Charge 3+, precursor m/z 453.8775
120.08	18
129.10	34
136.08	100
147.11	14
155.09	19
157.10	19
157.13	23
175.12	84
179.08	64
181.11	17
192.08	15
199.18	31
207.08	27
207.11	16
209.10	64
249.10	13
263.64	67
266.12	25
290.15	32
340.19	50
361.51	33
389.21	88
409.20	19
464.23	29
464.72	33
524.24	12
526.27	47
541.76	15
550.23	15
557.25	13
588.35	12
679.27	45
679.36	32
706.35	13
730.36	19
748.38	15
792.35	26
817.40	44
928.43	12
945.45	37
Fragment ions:
m/z 175.12: y(1) +R
m/z 290.15: y(2) +D
m/z 389.21: y(3) +V
m/z 526.27: y(4) +H
m/z 263.64: y(4)^2
m/z 730.36: y(6) +GF
m/z 817.40: y(7) +S
m/z 409.20: y(7)^2
m/z 945.45: y(8) +Q
m/z 541.76: y(9)^2 +H
m/z 361.51: y(9)^3
m/z 207.08: b(1) +[+43.0058]-Y
m/z 928.43: y(8)-NH3
m/z 464.23: y(8)-H2O^2
m/z 464.72: y(8)-NH3^2
m/z 179.08: a(1)
m/z 181.11: internal-AH-CO
m/z 209.10: internal-AH
m/z 266.12: internal-HQ
m/z 120.08: imm F
m/z 136.08: imm Y
Putative peptide: [+43.0058]-YAHQSGFHVDR - near certain
Calculated mass: 1358.6116 Da | Explained intensity: 68% | Precursor neutral mass: 1358.611 Da

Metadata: Source species: Homo sapiens. Conditions of this sample: clinical group: histologically normal; time: adult; material: monocytes; extract: basic reversed-phase peptide fractionation; method: basic reversed-phase fractionation, LTQ Orbitrap Elite; fraction: 21. The protease here was trypsin. Fragmentation method: HCD.